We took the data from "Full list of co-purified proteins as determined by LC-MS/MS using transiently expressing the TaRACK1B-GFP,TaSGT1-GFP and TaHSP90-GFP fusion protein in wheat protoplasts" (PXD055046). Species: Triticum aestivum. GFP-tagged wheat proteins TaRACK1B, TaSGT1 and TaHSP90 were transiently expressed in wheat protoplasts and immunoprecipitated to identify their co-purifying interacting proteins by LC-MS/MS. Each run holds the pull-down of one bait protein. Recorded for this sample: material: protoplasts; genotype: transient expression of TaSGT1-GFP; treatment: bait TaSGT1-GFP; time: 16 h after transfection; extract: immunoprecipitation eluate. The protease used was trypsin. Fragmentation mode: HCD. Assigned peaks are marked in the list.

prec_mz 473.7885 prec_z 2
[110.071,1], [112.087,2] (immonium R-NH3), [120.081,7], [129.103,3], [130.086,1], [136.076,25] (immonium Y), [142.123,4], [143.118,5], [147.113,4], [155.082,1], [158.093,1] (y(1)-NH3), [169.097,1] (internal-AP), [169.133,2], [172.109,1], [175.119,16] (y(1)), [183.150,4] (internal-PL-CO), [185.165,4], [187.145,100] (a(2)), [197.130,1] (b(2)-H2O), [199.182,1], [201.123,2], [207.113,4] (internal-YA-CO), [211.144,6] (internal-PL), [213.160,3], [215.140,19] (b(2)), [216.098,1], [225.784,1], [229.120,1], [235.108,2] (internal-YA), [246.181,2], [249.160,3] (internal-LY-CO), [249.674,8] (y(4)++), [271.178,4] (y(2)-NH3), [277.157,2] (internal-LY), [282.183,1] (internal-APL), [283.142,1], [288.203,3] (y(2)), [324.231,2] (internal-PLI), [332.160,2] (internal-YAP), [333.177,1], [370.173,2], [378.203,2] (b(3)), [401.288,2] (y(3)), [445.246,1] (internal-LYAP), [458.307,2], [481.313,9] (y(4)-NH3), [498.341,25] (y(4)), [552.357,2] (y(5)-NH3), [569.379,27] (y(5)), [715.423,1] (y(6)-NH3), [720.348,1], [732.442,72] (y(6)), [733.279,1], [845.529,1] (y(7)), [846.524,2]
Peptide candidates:
1. TLYAPLIR (80%)
2. TIYAPLIR (15%)
I/L variants: identical fragment masses.